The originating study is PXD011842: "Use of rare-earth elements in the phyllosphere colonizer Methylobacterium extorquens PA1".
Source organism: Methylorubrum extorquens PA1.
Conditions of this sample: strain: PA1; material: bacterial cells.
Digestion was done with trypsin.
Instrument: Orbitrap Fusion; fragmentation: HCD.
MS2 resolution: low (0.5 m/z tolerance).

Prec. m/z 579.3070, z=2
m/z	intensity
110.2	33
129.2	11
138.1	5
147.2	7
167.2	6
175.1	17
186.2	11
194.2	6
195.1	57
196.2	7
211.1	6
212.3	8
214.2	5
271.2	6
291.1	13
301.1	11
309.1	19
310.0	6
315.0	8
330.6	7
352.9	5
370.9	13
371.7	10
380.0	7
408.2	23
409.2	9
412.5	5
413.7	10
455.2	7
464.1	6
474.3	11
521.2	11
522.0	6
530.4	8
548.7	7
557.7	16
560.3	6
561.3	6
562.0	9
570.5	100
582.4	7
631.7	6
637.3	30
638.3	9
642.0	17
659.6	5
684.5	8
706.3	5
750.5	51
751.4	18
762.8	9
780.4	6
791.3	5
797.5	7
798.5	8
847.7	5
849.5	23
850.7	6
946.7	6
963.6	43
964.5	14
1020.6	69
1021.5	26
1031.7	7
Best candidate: HGNVIYLGER, 0.99
Modifications: none
Elemental formula: C51H80N16O15
Mass error: +0.5 ppm
Explained intensity: 61%
Ion assignments:
110.2	33	?
129.2	11	?
138.1	5	?
147.2	7	?
167.2	6	a2
175.1	17	y1
186.2	11	?
194.2	6	?
195.1	57	b2
196.2	7	?
211.1	6	?
212.3	8	?
214.2	5	?
271.2	6	?
291.1	13	b3-H2O
301.1	11	?
309.1	19	b3
310.0	6	?
315.0	8	?
330.6	7	?
352.9	5	?
370.9	13	?
371.7	10	?
380.0	7	?
408.2	23	b4
409.2	9	?
412.5	5	?
413.7	10	?
455.2	7	?
464.1	6	?
474.3	11	y4
521.2	11	?
522.0	6	?
530.4	8	?
548.7	7	?
557.7	16	?
560.3	6	?
561.3	6	?
562.0	9	?
570.5	100	p-H2O 2+
582.4	7	?
631.7	6	?
637.3	30	y5
638.3	9	y5 13C
642.0	17	?
659.6	5	?
684.5	8	b6
706.3	5	?
750.5	51	y6
751.4	18	y6 13C
762.8	9	?
780.4	6	b7-NH3
791.3	5	?
797.5	7	b7
798.5	8	?
847.7	5	?
849.5	23	y7
850.7	6	y7 13C
946.7	6	?
963.6	43	y8
964.5	14	y8 13C
1020.6	69	y9
1021.5	26	y9 13C
1031.7	7	?